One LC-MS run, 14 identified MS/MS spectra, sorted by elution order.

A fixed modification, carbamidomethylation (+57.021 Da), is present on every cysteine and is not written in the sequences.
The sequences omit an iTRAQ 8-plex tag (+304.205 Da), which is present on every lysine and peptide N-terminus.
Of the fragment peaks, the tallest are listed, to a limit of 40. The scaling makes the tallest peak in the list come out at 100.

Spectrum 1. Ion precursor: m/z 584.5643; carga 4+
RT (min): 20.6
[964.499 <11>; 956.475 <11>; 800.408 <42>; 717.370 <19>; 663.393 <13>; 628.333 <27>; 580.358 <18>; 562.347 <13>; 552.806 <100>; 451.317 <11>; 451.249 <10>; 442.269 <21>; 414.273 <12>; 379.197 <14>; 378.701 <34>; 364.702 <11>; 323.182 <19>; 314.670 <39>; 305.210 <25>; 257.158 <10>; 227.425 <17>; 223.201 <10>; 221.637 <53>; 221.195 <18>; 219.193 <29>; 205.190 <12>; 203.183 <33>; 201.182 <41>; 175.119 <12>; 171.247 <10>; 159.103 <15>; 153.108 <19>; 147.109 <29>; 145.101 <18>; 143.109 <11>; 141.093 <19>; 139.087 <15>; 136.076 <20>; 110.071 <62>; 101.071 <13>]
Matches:
1) HADQYKEQM(+15.99)EK, firm, 99%
Modified residues: oxidation on M9 | Elemental formula: C80[13C]21H163N26[15N]3O31S | Intensity explained: 42% | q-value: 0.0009 | Observed mass: 2334.228 Da
Fragment ions:
[964.499 <11> unknown; 956.475 <11> unknown; 800.408 <42> unknown; 717.370 <19> unknown; 663.393 <13> y3-CH4SO; 628.333 <27> b3; 580.358 <18> y2; 562.347 <13> y2-H2O; 552.806 <100> unknown; 451.317 <11> y1; 451.249 <10> b6 3+; 442.269 <21> b1; 414.273 <12> a1; 379.197 <14> unknown; 378.701 <34> b4 2+; 364.702 <11> unknown; 323.182 <19> unknown; 314.670 <39> b3 2+; 305.210 <25> cleaved tag; 257.158 <10> b2 2+; 227.425 <17> unknown; 223.201 <10> unknown; 221.637 <53> b1 2+; 221.195 <18> unknown; 219.193 <29> unknown; 205.190 <12> unknown; 203.183 <33> unknown; 201.182 <41> unknown; 175.119 <12> unknown; 171.247 <10> unknown; 159.103 <15> unknown; 153.108 <19> unknown; 147.109 <29> unknown; 145.101 <18> unknown; 143.109 <11> unknown; 141.093 <19> unknown; 139.087 <15> unknown; 136.076 <20> imm Y; 110.071 <62> imm H; 101.071 <13> imm Q]

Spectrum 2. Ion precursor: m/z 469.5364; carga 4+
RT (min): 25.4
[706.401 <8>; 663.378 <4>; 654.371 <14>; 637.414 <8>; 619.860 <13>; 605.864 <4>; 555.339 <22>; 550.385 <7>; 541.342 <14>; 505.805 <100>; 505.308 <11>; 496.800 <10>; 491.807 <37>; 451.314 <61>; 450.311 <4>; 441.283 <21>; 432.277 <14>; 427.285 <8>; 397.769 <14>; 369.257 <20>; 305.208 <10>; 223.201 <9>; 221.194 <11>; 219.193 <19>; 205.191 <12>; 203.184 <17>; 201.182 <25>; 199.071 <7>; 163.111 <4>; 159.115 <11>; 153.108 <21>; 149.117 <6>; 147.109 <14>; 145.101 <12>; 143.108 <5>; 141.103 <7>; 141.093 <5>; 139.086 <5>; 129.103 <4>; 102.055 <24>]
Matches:
1) KGSEVESVK, firm, 99%
Modified residues: only the fixed ones | Elemental formula: C61[13C]21H143N20[15N]3O25 | Intensity explained: 55% | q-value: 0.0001 | Source protein: cAMP-dependent protein kinase (A0A8C2PHT1) | Observed mass: 1874.116 Da
Fragment ions:
[706.401 <8> unknown; 663.378 <4> b7 2+; 654.371 <14> b7-H2O 2+; 637.414 <8> y3; 619.860 <13> b6 2+; 605.864 <4> unknown; 555.339 <22> b5 2+; 550.385 <7> y2; 541.342 <14> unknown; 505.805 <100> b4 2+; 505.308 <11> unknown; 496.800 <10> b4-H2O 2+; 491.807 <37> unknown; 451.314 <61> y1; 450.311 <4> unknown; 441.283 <21> b3 2+; 432.277 <14> b3-H2O 2+; 427.285 <8> unknown; 397.769 <14> b2 2+; 369.257 <20> b1 2+; 305.208 <10> cleaved tag; 223.201 <9> unknown; 221.194 <11> unknown; 219.193 <19> unknown; 205.191 <12> unknown; 203.184 <17> unknown; 201.182 <25> unknown; 199.071 <7> unknown; 163.111 <4> unknown; 159.115 <11> unknown; 153.108 <21> unknown; 149.117 <6> unknown; 147.109 <14> unknown; 145.101 <12> unknown; 143.108 <5> unknown; 141.103 <7> unknown; 141.093 <5> unknown; 139.086 <5> unknown; 129.103 <4> unknown; 102.055 <24> imm E]

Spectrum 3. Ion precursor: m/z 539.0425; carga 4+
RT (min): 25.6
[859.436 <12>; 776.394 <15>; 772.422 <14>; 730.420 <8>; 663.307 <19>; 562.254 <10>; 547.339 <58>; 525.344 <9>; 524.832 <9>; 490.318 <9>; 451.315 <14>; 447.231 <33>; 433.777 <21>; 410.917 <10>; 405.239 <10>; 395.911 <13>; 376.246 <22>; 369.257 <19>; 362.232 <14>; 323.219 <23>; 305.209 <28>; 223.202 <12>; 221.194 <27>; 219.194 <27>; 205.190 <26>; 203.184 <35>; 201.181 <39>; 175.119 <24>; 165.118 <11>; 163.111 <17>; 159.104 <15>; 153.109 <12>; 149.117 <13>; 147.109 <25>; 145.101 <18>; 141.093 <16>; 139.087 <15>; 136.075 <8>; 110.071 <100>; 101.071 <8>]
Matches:
1) KELNHM(+15.99)LTDTGNR, firm, 99%
Modified residues: oxidation on M6 | Elemental formula: C76[13C]14H153N27[15N]2O29S | Intensity explained: 42% | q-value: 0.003 | Observed mass: 2152.141 Da
Fragment ions:
[859.436 <12> unknown; 776.394 <15> y7; 772.422 <14> unknown; 730.420 <8> unknown; 663.307 <19> y6; 562.254 <10> y5; 547.339 <58> b4 2+; 525.344 <9> unknown; 524.832 <9> unknown; 490.318 <9> b3 2+; 451.315 <14> unknown; 447.231 <33> y4; 433.777 <21> b2 2+; 410.917 <10> b5 3+; 405.239 <10> unknown; 395.911 <13> unknown; 376.246 <22> unknown; 369.257 <19> b1 2+; 362.232 <14> unknown; 323.219 <23> unknown; 305.209 <28> cleaved tag; 223.202 <12> unknown; 221.194 <27> unknown; 219.194 <27> unknown; 205.190 <26> unknown; 203.184 <35> unknown; 201.181 <39> unknown; 175.119 <24> y1; 165.118 <11> unknown; 163.111 <17> unknown; 159.104 <15> unknown; 153.109 <12> unknown; 149.117 <13> unknown; 147.109 <25> unknown; 145.101 <18> unknown; 141.093 <16> unknown; 139.087 <15> unknown; 136.075 <8> unknown; 110.071 <100> imm H; 101.071 <8> unknown]

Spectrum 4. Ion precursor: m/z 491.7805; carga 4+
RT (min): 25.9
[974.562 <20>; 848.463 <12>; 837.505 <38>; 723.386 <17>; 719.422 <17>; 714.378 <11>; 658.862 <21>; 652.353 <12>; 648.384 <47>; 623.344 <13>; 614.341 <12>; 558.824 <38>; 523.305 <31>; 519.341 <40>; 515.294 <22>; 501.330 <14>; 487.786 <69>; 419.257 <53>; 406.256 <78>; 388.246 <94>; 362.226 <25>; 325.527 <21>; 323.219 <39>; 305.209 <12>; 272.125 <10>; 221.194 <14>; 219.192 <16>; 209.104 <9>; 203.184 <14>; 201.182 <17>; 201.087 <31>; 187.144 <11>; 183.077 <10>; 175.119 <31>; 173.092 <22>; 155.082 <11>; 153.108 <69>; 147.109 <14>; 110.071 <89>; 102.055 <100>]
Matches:
1) TLEAESHGLDRK, good, 90%
Modified residues: only the fixed ones | Elemental formula: C70[13C]14H142N24[15N]2O27 | Intensity explained: 43% | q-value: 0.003 | Observed mass: 1963.093 Da
Fragment ions:
[974.562 <20> unknown; 848.463 <12> b5; 837.505 <38> unknown; 723.386 <17> y10 2+; 719.422 <17> b4; 714.378 <11> y10-H2O 2+; 658.862 <21> y9 2+; 652.353 <12> unknown; 648.384 <47> b3; 623.344 <13> y8 2+; 614.341 <12> y8-H2O 2+; 558.824 <38> y7 2+; 523.305 <31> unknown; 519.341 <40> b2; 515.294 <22> unknown; 501.330 <14> b2-H2O; 487.786 <69> unknown; 419.257 <53> unknown; 406.256 <78> b1; 388.246 <94> unknown; 362.226 <25> unknown; 325.527 <21> unknown; 323.219 <39> unknown; 305.209 <12> cleaved tag; 272.125 <10> unknown; 221.194 <14> unknown; 219.192 <16> unknown; 209.104 <9> unknown; 203.184 <14> unknown; 201.182 <17> unknown; 201.087 <31> unknown; 187.144 <11> unknown; 183.077 <10> unknown; 175.119 <31> unknown; 173.092 <22> unknown; 155.082 <11> unknown; 153.108 <69> unknown; 147.109 <14> unknown; 110.071 <89> imm H; 102.055 <100> imm E]

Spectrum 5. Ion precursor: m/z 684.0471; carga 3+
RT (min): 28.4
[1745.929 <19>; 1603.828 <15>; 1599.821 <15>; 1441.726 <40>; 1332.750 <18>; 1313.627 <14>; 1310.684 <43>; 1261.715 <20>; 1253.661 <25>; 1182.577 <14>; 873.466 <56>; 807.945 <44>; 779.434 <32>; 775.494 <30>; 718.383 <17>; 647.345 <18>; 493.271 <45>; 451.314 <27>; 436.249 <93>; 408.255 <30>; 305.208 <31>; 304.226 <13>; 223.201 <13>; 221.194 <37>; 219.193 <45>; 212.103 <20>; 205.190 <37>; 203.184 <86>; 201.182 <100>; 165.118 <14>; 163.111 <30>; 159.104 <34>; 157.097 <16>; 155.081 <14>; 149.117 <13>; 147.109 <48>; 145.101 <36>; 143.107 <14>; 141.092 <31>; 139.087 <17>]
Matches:
1) MGPGAASGGERPNLK, firm, 99%
Modified residues: only the fixed ones | Elemental formula: C73[13C]14H148N26[15N]2O26S | Intensity explained: 32% | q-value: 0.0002 | Observed mass: 2049.119 Da
Fragment ions:
[1745.929 <19> unknown; 1603.828 <15> unknown; 1599.821 <15> b14; 1441.726 <40> unknown; 1332.750 <18> y10; 1313.627 <14> unknown; 1310.684 <43> unknown; 1261.715 <20> y9; 1253.661 <25> unknown; 1182.577 <14> unknown; 873.466 <56> unknown; 807.945 <44> y14 2+; 779.434 <32> y13 2+; 775.494 <30> y4; 718.383 <17> b5; 647.345 <18> b4; 493.271 <45> b2; 451.314 <27> y1; 436.249 <93> b1; 408.255 <30> a1; 305.208 <31> unknown; 304.226 <13> unknown; 223.201 <13> unknown; 221.194 <37> unknown; 219.193 <45> unknown; 212.103 <20> int GPG; 205.190 <37> unknown; 203.184 <86> unknown; 201.182 <100> unknown; 165.118 <14> unknown; 163.111 <30> unknown; 159.104 <34> unknown; 157.097 <16> unknown; 155.081 <14> unknown; 149.117 <13> unknown; 147.109 <48> unknown; 145.101 <36> unknown; 143.107 <14> unknown; 141.092 <31> unknown; 139.087 <17> unknown]

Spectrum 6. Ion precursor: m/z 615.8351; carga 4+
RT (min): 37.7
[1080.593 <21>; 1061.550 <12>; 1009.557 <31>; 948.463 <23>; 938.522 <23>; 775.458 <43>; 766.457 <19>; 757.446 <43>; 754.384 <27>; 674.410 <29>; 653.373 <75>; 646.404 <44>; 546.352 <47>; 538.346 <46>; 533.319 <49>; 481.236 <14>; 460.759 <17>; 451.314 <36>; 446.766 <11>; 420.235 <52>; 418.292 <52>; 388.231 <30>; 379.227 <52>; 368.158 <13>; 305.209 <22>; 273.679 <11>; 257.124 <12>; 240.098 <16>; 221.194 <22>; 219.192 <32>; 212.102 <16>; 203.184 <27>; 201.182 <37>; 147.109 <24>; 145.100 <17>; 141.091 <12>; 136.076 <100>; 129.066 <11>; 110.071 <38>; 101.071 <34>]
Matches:
1) DLLLQQQQQLGHGGPEAAPR, good, 90%
Modified residues: only the fixed ones | Elemental formula: C99[13C]7H174N33[15N]O33 | Intensity explained: 24% | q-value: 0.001 | Source protein: Interferon regulatory factor 2 binding protein 2 (IRF2BP2, A0A452E944) | Observed mass: 2459.311 Da
Fragment ions:
[1080.593 <21> unknown; 1061.550 <12> y11; 1009.557 <31> unknown; 948.463 <23> y10; 938.522 <23> unknown; 775.458 <43> unknown; 766.457 <19> unknown; 757.446 <43> unknown; 754.384 <27> y8; 674.410 <29> unknown; 653.373 <75> unknown; 646.404 <44> b3; 546.352 <47> unknown; 538.346 <46> unknown; 533.319 <49> b2; 481.236 <14> unknown; 460.759 <17> unknown; 451.314 <36> unknown; 446.766 <11> unknown; 420.235 <52> b1; 418.292 <52> unknown; 388.231 <30> unknown; 379.227 <52> unknown; 368.158 <13> unknown; 305.209 <22> cleaved tag; 273.679 <11> unknown; 257.124 <12> unknown; 240.098 <16> unknown; 221.194 <22> unknown; 219.192 <32> unknown; 212.102 <16> unknown; 203.184 <27> unknown; 201.182 <37> unknown; 147.109 <24> unknown; 145.100 <17> unknown; 141.091 <12> unknown; 136.076 <100> unknown; 129.066 <11> unknown; 110.071 <38> imm H; 101.071 <34> imm Q]

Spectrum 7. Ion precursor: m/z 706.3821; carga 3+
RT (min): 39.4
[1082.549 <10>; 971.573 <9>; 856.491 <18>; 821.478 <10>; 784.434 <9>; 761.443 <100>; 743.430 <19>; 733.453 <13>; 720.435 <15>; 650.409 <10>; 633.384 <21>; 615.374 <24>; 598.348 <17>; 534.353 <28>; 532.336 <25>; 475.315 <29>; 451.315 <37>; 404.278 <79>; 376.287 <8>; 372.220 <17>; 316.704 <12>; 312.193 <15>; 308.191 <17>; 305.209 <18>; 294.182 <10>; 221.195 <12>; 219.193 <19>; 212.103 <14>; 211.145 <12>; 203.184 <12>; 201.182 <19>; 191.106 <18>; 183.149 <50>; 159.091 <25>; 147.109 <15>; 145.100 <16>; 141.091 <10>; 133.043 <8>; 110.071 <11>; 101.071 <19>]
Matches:
1) VAGTQPITCTWM(+15.99)K, firm, 99%
Modified residues: oxidation on M12 | Elemental formula: C79[13C]14H153N23[15N]2O26S2 | Intensity explained: 69% | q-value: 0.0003 | Source protein: Myosin light chain kinase, smooth muscle (MYLK, A0A452ET89) | Observed mass: 2116.124 Da
Fragment ions:
[1082.549 <10> y6-CH4SO; 971.573 <9> b7; 856.491 <18> unknown; 821.478 <10> y4-CH4SO; 784.434 <9> y3; 761.443 <100> b5; 743.430 <19> b5-H2O; 733.453 <13> unknown; 720.435 <15> y3-CH4SO; 650.409 <10> unknown; 633.384 <21> b4; 615.374 <24> b4-H2O; 598.348 <17> y2; 534.353 <28> y2-CH4SO; 532.336 <25> b3; 475.315 <29> b2; 451.315 <37> y1; 404.278 <79> b1; 376.287 <8> a1; 372.220 <17> unknown; 316.704 <12> unknown; 312.193 <15> unknown; 308.191 <17> unknown; 305.209 <18> cleaved tag; 294.182 <10> unknown; 221.195 <12> unknown; 219.193 <19> unknown; 212.103 <14> unknown; 211.145 <12> int PI; 203.184 <12> unknown; 201.182 <19> unknown; 191.106 <18> unknown; 183.149 <50> int PI-CO; 159.091 <25> imm W; 147.109 <15> unknown; 145.100 <16> unknown; 141.091 <10> unknown; 133.043 <8> imm C(cam); 110.071 <11> unknown; 101.071 <19> imm Q]

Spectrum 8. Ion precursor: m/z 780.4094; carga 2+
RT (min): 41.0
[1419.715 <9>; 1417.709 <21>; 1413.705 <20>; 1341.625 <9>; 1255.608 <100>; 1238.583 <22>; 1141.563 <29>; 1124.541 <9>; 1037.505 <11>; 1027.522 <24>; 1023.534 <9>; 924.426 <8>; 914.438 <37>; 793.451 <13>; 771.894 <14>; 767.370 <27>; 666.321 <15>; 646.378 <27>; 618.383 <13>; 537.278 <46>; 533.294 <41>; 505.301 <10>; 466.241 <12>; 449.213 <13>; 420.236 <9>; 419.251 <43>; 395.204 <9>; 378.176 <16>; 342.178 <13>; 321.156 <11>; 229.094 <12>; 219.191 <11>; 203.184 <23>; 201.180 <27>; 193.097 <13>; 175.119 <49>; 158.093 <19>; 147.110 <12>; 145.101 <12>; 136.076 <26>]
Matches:
1) NNLFTEAAGYR, firm, 99%
Modified residues: only the fixed ones | Elemental formula: C62[13C]7H106N19[15N]O21 | Intensity explained: 56% | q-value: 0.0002 | Observed mass: 1558.804 Da
Fragment ions:
[1419.715 <9> unknown; 1417.709 <21> unknown; 1413.705 <20> unknown; 1341.625 <9> unknown; 1255.608 <100> unknown; 1238.583 <22> unknown; 1141.563 <29> y10; 1124.541 <9> y10-NH3; 1037.505 <11> unknown; 1027.522 <24> y9; 1023.534 <9> b6; 924.426 <8> unknown; 914.438 <37> y8; 793.451 <13> b4; 771.894 <14> precursor-NH3 2+; 767.370 <27> y7; 666.321 <15> y6; 646.378 <27> b3; 618.383 <13> a3; 537.278 <46> y5; 533.294 <41> b2; 505.301 <10> a2; 466.241 <12> y4; 449.213 <13> y4-NH3; 420.236 <9> unknown; 419.251 <43> unknown; 395.204 <9> y3; 378.176 <16> y3-NH3; 342.178 <13> unknown; 321.156 <11> y2-NH3; 229.094 <12> unknown; 219.191 <11> unknown; 203.184 <23> unknown; 201.180 <27> unknown; 193.097 <13> unknown; 175.119 <49> y1; 158.093 <19> y1-NH3; 147.110 <12> unknown; 145.101 <12> unknown; 136.076 <26> imm Y]

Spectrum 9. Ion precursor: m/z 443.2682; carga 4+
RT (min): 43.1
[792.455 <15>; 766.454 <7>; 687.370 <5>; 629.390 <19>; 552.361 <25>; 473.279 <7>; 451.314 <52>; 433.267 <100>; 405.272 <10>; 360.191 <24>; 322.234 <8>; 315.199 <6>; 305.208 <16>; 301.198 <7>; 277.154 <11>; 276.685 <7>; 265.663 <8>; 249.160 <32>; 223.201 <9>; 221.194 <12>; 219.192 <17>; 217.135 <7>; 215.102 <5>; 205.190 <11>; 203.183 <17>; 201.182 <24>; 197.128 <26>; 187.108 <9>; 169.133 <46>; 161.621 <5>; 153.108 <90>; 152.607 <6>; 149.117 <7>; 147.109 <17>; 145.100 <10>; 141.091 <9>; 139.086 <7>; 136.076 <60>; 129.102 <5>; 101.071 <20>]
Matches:
1) QPVYIVDVTK, firm, 99%
Modified residues: only the fixed ones | Elemental formula: C68[13C]14H136N18[15N]2O22 | Intensity explained: 46% | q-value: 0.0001 | Source protein: NADH dehydrogenase [ubiquinone] 1 alpha subcomplex subunit 9, mitochondrial (NDUFA9, A0A8C2QSR2) | Observed mass: 1769.044 Da
Fragment ions:
[792.455 <15> b4; 766.454 <7> y4; 687.370 <5> int PVYIVD; 629.390 <19> b3; 552.361 <25> y2; 473.279 <7> unknown; 451.314 <52> y1; 433.267 <100> b1; 405.272 <10> a1; 360.191 <24> int PVY; 322.234 <8> unknown; 315.199 <6> unknown; 305.208 <16> cleaved tag; 301.198 <7> unknown; 277.154 <11> unknown; 276.685 <7> y2 2+; 265.663 <8> unknown; 249.160 <32> unknown; 223.201 <9> unknown; 221.194 <12> unknown; 219.192 <17> unknown; 217.135 <7> unknown; 215.102 <5> unknown; 205.190 <11> unknown; 203.183 <17> unknown; 201.182 <24> unknown; 197.128 <26> unknown; 187.108 <9> unknown; 169.133 <46> unknown; 161.621 <5> unknown; 153.108 <90> unknown; 152.607 <6> unknown; 149.117 <7> unknown; 147.109 <17> unknown; 145.100 <10> unknown; 141.091 <9> unknown; 139.086 <7> unknown; 136.076 <60> imm Y; 129.102 <5> unknown; 101.071 <20> imm Q]

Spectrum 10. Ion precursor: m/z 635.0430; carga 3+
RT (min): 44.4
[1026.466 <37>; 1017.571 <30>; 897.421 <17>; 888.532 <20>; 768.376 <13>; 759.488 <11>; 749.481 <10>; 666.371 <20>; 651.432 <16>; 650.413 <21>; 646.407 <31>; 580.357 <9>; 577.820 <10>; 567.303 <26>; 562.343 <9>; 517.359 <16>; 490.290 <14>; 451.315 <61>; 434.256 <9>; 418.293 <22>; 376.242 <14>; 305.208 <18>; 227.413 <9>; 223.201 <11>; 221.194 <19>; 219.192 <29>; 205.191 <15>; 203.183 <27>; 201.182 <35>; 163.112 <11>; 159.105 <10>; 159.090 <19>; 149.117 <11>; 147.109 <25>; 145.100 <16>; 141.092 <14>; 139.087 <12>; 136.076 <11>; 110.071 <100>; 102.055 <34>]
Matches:
1) IVELEEHVAQK, firm, 99%
Modified residues: only the fixed ones | Elemental formula: C71[13C]14H143N21[15N]2O25 | Intensity explained: 44% | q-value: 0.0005 | Source protein: Golgin A4 (GOLGA4, A0A452EUH7) | Observed mass: 1902.107 Da
Fragment ions:
[1026.466 <37> unknown; 1017.571 <30> b6; 897.421 <17> unknown; 888.532 <20> b5; 768.376 <13> unknown; 759.488 <11> b4; 749.481 <10> y4; 666.371 <20> unknown; 651.432 <16> unknown; 650.413 <21> y3; 646.407 <31> b3; 580.357 <9> unknown; 577.820 <10> b7 2+; 567.303 <26> unknown; 562.343 <9> y2-NH3; 517.359 <16> b2; 490.290 <14> unknown; 451.315 <61> y1; 434.256 <9> unknown; 418.293 <22> b1; 376.242 <14> unknown; 305.208 <18> unknown; 227.413 <9> unknown; 223.201 <11> unknown; 221.194 <19> unknown; 219.192 <29> unknown; 205.191 <15> unknown; 203.183 <27> unknown; 201.182 <35> unknown; 163.112 <11> unknown; 159.105 <10> unknown; 159.090 <19> unknown; 149.117 <11> unknown; 147.109 <25> unknown; 145.100 <16> unknown; 141.092 <14> unknown; 139.087 <12> unknown; 136.076 <11> unknown; 110.071 <100> imm H; 102.055 <34> imm E]

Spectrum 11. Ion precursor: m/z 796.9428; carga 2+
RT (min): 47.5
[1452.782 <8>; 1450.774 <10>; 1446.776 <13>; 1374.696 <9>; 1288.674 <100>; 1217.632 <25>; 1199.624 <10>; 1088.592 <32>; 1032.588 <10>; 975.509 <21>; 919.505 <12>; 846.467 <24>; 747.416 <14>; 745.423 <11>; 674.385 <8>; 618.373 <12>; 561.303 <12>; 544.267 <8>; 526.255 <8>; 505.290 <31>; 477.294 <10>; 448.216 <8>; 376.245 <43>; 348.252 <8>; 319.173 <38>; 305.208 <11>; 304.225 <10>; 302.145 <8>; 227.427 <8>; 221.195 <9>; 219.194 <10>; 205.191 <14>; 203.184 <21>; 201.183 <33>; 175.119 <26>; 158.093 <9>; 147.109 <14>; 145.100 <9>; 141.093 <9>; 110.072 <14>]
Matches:
1) AELETALLEGSR, firm, 99%
Modified residues: only the fixed ones | Elemental formula: C61[13C]7H117N18[15N]O24 | Intensity explained: 55% | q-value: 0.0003 | Observed mass: 1591.871 Da
Fragment ions:
[1452.782 <8> unknown; 1450.774 <10> unknown; 1446.776 <13> unknown; 1374.696 <9> unknown; 1288.674 <100> unknown; 1217.632 <25> y11; 1199.624 <10> y11-H2O; 1088.592 <32> y10; 1032.588 <10> b7; 975.509 <21> y9; 919.505 <12> b6; 846.467 <24> y8; 747.416 <14> b4; 745.423 <11> y7; 674.385 <8> y6; 618.373 <12> b3; 561.303 <12> y5; 544.267 <8> y5-NH3; 526.255 <8> unknown; 505.290 <31> b2; 477.294 <10> a2; 448.216 <8> y4; 376.245 <43> b1; 348.252 <8> a1; 319.173 <38> y3; 305.208 <11> unknown; 304.225 <10> unknown; 302.145 <8> y3-NH3; 227.427 <8> unknown; 221.195 <9> unknown; 219.194 <10> unknown; 205.191 <14> unknown; 203.184 <21> unknown; 201.183 <33> unknown; 175.119 <26> y1; 158.093 <9> y1-NH3; 147.109 <14> unknown; 145.100 <9> unknown; 141.093 <9> unknown; 110.072 <14> unknown]

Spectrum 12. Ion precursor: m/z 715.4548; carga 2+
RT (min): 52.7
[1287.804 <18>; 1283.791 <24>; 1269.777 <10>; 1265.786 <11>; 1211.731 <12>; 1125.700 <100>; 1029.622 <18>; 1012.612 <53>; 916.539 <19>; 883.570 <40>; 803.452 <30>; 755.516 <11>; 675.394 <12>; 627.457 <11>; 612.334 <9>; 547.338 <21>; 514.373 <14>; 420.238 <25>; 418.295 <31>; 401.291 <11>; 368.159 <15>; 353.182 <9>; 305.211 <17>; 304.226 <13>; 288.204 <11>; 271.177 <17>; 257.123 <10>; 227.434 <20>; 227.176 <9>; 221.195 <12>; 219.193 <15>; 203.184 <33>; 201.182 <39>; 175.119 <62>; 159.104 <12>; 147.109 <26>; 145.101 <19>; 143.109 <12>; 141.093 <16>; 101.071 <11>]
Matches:
1) LEQQLLILR, firm, 99%
Modified residues: only the fixed ones | Elemental formula: C58[13C]7H116N17[15N]O17 | Intensity explained: 59% | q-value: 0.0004 | Observed mass: 1428.895 Da
Fragment ions:
[1287.804 <18> unknown; 1283.791 <24> unknown; 1269.777 <10> unknown; 1265.786 <11> unknown; 1211.731 <12> unknown; 1125.700 <100> b7-NH3; 1029.622 <18> b6; 1012.612 <53> y8; 916.539 <19> b5; 883.570 <40> y7; 803.452 <30> b4; 755.516 <11> y6; 675.394 <12> b3; 627.457 <11> y5; 612.334 <9> unknown; 547.338 <21> b2; 514.373 <14> y4; 420.238 <25> unknown; 418.295 <31> b1; 401.291 <11> y3; 368.159 <15> unknown; 353.182 <9> unknown; 305.211 <17> cleaved tag; 304.226 <13> unknown; 288.204 <11> y2; 271.177 <17> y2-NH3; 257.123 <10> int QQ; 227.434 <20> unknown; 227.176 <9> int LL; 221.195 <12> unknown; 219.193 <15> unknown; 203.184 <33> unknown; 201.182 <39> unknown; 175.119 <62> y1; 159.104 <12> unknown; 147.109 <26> unknown; 145.101 <19> unknown; 143.109 <12> unknown; 141.093 <16> unknown; 101.071 <11> imm Q]

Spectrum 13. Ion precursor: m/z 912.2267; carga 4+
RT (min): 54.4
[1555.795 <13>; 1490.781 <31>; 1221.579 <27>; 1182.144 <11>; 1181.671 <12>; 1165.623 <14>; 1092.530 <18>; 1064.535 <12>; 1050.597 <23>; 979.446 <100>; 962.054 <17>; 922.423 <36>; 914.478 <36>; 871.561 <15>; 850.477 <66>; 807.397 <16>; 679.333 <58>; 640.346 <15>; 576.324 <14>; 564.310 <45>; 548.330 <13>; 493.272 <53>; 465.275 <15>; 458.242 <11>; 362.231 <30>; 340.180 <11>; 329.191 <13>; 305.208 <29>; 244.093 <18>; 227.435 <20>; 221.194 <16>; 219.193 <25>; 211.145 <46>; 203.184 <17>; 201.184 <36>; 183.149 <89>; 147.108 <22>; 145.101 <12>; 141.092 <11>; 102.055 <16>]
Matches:
1) GMADQDGLEPIIDKPLDDSLPLEM(+15.99)VGPR, good, 90%
Modified residues: oxidation on M24 | Elemental formula: C144[13C]14H261N39[15N]2O52S2 | Intensity explained: 72% | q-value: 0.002 | Source protein: Inter-alpha-trypsin inhibitor heavy chain H1 (A0A8C2SJM5) | Observed mass: 3644.878 Da
Fragment ions:
[1555.795 <13> unknown; 1490.781 <31> y14-CH4SO; 1221.579 <27> b9; 1182.144 <11> unknown; 1181.671 <12> unknown; 1165.623 <14> y11-CH4SO; 1092.530 <18> b8; 1064.535 <12> a8; 1050.597 <23> y10-CH4SO; 979.446 <100> b7; 962.054 <17> unknown; 922.423 <36> b6; 914.478 <36> y8; 871.561 <15> unknown; 850.477 <66> y8-CH4SO; 807.397 <16> b5; 679.333 <58> b4; 640.346 <15> unknown; 576.324 <14> unknown; 564.310 <45> b3; 548.330 <13> int DK; 493.272 <53> b2; 465.275 <15> a2; 458.242 <11> unknown; 362.231 <30> b1; 340.180 <11> unknown; 329.191 <13> y3; 305.208 <29> unknown; 244.093 <18> int DQ; 227.435 <20> unknown; 221.194 <16> unknown; 219.193 <25> unknown; 211.145 <46> int PI; 203.184 <17> unknown; 201.184 <36> unknown; 183.149 <89> int PI-CO; 147.108 <22> unknown; 145.101 <12> unknown; 141.092 <11> unknown; 102.055 <16> imm E]

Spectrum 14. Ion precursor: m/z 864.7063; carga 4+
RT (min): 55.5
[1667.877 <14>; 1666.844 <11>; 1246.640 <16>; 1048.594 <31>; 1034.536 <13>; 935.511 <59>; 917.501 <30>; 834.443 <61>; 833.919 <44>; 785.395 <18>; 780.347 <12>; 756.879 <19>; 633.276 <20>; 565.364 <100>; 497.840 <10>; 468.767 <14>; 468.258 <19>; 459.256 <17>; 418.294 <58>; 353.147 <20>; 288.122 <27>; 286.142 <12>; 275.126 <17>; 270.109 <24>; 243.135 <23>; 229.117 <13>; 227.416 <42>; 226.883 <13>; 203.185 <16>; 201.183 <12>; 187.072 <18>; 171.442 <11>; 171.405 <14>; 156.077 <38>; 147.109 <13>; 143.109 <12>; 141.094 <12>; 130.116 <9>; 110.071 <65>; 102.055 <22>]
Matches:
1) IFPGDTILETGEVIPPMKEFPDQHH, good, 90%
Modified residues: only the fixed ones | Elemental formula: C144[13C]14H243N37[15N]2O45S | Intensity explained: 64% | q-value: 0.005 | Source protein: NADH dehydrogenase [ubiquinone] 1 beta subcomplex subunit 6 (NDUFB6, A0A452GBL7) | Observed mass: 3454.796 Da
Fragment ions:
[1667.877 <14> unknown; 1666.844 <11> y11; 1246.640 <16> unknown; 1048.594 <31> b7; 1034.536 <13> unknown; 935.511 <59> b6; 917.501 <30> b6-H2O; 834.443 <61> unknown; 833.919 <44> y11 2+; 785.395 <18> y10 2+; 780.347 <12> y6; 756.879 <19> unknown; 633.276 <20> y5; 565.364 <100> b2; 497.840 <10> unknown; 468.767 <14> unknown; 468.258 <19> unknown; 459.256 <17> unknown; 418.294 <58> b1; 353.147 <20> unknown; 288.122 <27> int ETG; 286.142 <12> int GEV; 275.126 <17> y2-H2O; 270.109 <24> int PGD; 243.135 <23> int LE; 229.117 <13> int EV; 227.416 <42> unknown; 226.883 <13> unknown; 203.185 <16> unknown; 201.183 <12> unknown; 187.072 <18> int GE; 171.442 <11> unknown; 171.405 <14> unknown; 156.077 <38> y1; 147.109 <13> unknown; 143.109 <12> unknown; 141.094 <12> unknown; 130.116 <9> unknown; 110.071 <65> imm H; 102.055 <22> imm E]

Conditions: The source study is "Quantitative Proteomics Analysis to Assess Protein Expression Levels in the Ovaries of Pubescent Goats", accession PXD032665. The sample originates from Capra hircus. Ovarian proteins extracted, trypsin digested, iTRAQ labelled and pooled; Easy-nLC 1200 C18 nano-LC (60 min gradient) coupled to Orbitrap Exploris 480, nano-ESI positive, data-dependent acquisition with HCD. The sample: strain: Anhui white goat; material: ovary; itraq mix: prepubertal and pubertal ovaries. Protein digestion was performed with trypsin.